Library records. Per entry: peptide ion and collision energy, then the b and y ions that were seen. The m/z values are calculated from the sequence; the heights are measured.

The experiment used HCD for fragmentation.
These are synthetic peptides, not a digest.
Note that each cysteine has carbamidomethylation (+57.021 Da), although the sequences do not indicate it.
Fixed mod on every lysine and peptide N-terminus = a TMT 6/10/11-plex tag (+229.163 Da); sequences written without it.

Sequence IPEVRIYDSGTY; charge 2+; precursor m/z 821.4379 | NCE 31
182.081 (int. 3) <y(1)>, 283.129 (int. 3) <y(2)>, 343.254 (int. 69) <b(1)>, 469.305 (int. 1) <b(6)++>, 550.837 (int. 3) <b(7)++>, 569.350 (int. 16) <b(3)>, 608.350 (int. 56) <b(8)++>, 651.866 (int. 3) <b(9)++>, 668.418 (int. 3) <b(4)>, 680.377 (int. 3) <b(10)++>
730.901 (int. 9) <b(11)++>, 974.458 (int. 2) <y(8)>, 1073.526 (int. 21) <y(9)>, 1215.693 (int. 1) <b(8)>, 1299.622 (int. 100) <y(11)>, 1359.747 (int. 1) <b(10)>

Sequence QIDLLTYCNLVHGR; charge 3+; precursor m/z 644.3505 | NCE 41
175.119 (int. 12) <y(1)>, 185.103 (int. 3) <y(3)++>, 232.140 (int. 13) <y(2)>, 358.229 (int. 20) <b(1)>, 369.199 (int. 19) <y(3)>, 468.268 (int. 18) <y(4)>, 471.313 (int. 11) <b(2)>, 581.352 (int. 8) <y(5)>, 586.340 (int. 100) <b(3)>, 695.395 (int. 14) <y(6)>
699.424 (int. 52) <b(4)>, 812.508 (int. 19) <b(5)>, 855.425 (int. 17) <y(7)>, 913.556 (int. 7) <b(6)>, 1018.489 (int. 8) <y(8)>, 1119.536 (int. 6) <y(9)>

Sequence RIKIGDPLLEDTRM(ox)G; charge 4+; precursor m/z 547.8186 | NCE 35
381.253 (int. 100) <b(6)+++>, 413.604 (int. 10) <b(7)+++>, 451.299 (int. 13) <b(8)+++>, 480.223 (int. 7) <y(4)>, 488.994 (int. 6) <b(9)+++>, 532.008 (int. 1) <b(10)+++>, 570.350 (int. 7) <b(11)+++>, 571.377 (int. 17) <b(6)++>, 595.250 (int. 4) <y(5)>, 619.903 (int. 4) <b(7)++>
676.445 (int. 9) <b(8)++>, 724.293 (int. 7) <y(6)>, 732.987 (int. 2) <b(9)++>, 837.377 (int. 5) <y(7)>, 1047.514 (int. 4) <y(9)>

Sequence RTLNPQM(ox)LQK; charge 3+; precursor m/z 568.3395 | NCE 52
193.639 (int. 15) <b(1)++>, 244.163 (int. 24) <b(2)++>, 300.705 (int. 11) <b(3)++>, 309.213 (int. 6) <y(3)++>, 357.727 (int. 49) <b(4)++>, 376.276 (int. 84) <y(1)>, 386.271 (int. 21) <b(1)>, 406.253 (int. 42) <b(5)++>, 470.282 (int. 100) <b(6)++>, 487.319 (int. 40) <b(2)>
504.334 (int. 51) <y(2)>, 600.403 (int. 18) <b(3)>, 617.418 (int. 26) <y(3)>, 714.446 (int. 41) <b(4)>, 811.499 (int. 13) <b(5)>, 939.557 (int. 5) <b(6)>, 1327.735 (int. 2) <b(9)>

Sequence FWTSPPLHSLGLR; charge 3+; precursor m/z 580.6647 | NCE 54
175.119 (int. 37) <y(1)>, 288.203 (int. 4) <y(2)>, 341.703 (int. 4) <y(6)++>, 345.224 (int. 7) <y(3)>, 377.239 (int. 100) <b(1)>, 458.309 (int. 9) <y(4)>, 545.341 (int. 31) <y(5)>, 563.318 (int. 41) <b(2)>, 664.366 (int. 29) <b(3)>, 682.399 (int. 12) <y(6)>
751.398 (int. 16) <b(4)>, 795.484 (int. 4) <y(7)>, 892.536 (int. 7) <y(8)>